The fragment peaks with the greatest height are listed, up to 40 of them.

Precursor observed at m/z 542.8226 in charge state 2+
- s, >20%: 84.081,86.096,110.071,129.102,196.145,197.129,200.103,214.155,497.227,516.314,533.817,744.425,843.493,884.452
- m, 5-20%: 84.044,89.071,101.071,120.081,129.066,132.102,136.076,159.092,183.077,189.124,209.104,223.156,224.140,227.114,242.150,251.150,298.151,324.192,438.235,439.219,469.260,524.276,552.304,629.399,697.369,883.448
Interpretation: QLVDLKQAGL - 0.99
Mods: none; Molecular formula: C48H85N13O15; Explained intensity: 54%; Protein: E3 ubiquitin/ISG15 ligase TRIM25 (TRIM25, Q14258); Protein positions: 411-420; Protein's organism: Homo sapiens
Explained peaks:
prec-18^2: 533.817
immonium L/I: 86.096
QA internal: 200.103
y7: 744.425
y5: 516.314
a2: 214.155
y8: 843.493
immonium K-17: 84.081
y2: 189.124
y1: 132.102
immonium Q-17: 84.044
b4-18: 438.235
b2-18: 224.140
y6: 629.399
b2: 242.150
a1: 101.071
b3-17: 324.192
b4-17: 439.219
AG internal: 129.066
b5-17: 552.304

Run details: Taxonomy: Homo sapiens. The sample: run type: fraction series; strain: SK-N-MC expressing HLA-A*02:01; material: cells; health: Ewing sarcoma; treatment: interferon gamma; dose: 100 IU/mL; time: 24 h; extract: HLA class I peptides (bb7.2 immunoprecipitation); fraction: 1. Enzyme: none (no digestion step). The peptide ions were fragmented by HCD; the mass spectrometer was Orbitrap Fusion.